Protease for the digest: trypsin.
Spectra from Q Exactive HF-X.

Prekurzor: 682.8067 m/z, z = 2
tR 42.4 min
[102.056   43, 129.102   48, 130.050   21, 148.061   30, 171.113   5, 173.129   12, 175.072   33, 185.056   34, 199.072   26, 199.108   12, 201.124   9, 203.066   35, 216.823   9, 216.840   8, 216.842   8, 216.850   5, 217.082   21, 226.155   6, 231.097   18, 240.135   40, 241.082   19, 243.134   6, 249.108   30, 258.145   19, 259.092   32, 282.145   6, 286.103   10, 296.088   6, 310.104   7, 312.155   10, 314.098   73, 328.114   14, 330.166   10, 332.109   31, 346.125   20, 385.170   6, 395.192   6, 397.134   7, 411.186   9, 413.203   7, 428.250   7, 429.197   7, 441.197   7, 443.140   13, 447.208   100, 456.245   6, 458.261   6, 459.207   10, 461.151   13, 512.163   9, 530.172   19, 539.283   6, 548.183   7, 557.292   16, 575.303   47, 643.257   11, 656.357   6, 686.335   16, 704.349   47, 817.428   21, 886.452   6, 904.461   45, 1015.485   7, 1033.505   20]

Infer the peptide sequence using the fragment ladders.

The 2+ precursor at m/z 682.8067 corresponds to a neutral mass of 1363.599 Da.

y ions read from the C-terminal end; the starting point is water plus a proton (19.018):
y1 148.061: +129.043 = E
y2 249.108: +101.047 = T
y4 447.208: +198.100 = possibly P + T
y5 575.303: +128.095 = K
y6 704.349: +129.046 = E
y7 817.428: +113.079 = L/I
y8 904.461: +87.033 = S
y9 1033.505: +129.044 = E
Subtract the last y ion from the whole peptide (MH+): 331.10 = an open gap

In the b series, reading runs from the N-terminus and begins at a proton (1.007):
b2 203.066: +202.059 = possibly A + M, or C + V, or D + S
b3 332.109: +129.043 = E
b4 461.151: +129.042 = E
b5 548.183: +87.032 = S

The steps fix [gap 202.059]EESLEK[gap 198.100]TE, where a mass stands for residues that they leave open. Any L could be I.

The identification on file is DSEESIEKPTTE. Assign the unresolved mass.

The gap of 202.059 is DS, calculated 202.059.
The gap of 198.100 is PT, calculated 198.100.
The peptide's calculated mass is 1363.599 Da.

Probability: 99%
Fragment matches: 148.061: y1; 249.108: y2; 447.208: y4; 575.303: y5; 704.349: y6; 817.428: y7; 904.461: y8; 1033.505: y9; 203.066: b2; 332.109: b3; 461.151: b4; 548.183: b5; 130.050: y1-H2O; 231.097: y2-H2O; 429.197: y4-H2O; 557.292: y5-H2O; 686.335: y6-H2O; 886.452: y8-H2O; 1015.485: y9-H2O; 185.056: b2-H2O; 314.098: b3-H2O; 443.140: b4-H2O; 530.172: b5-H2O; 643.257: b6-H2O; 175.072: a2; 171.113: PT-CO internal; 173.129: SI-CO internal; 199.072: SE-H2O internal; 199.108: PT internal; 201.124: SI internal; 217.082: SE internal; 226.155: KP internal; 240.135: EK-H2O internal; 241.082: EE-H2O internal; 243.134: IE internal; 258.145: EK internal; 259.092: EE internal; 312.155: ESI-H2O internal; 328.114: SEE-H2O internal; 330.166: ESI internal; 346.125: SEE internal; 428.250: KPTT internal; 456.245: EKPT internal; 458.261: SIEK internal; 459.207: EESI internal; 102.056: imm E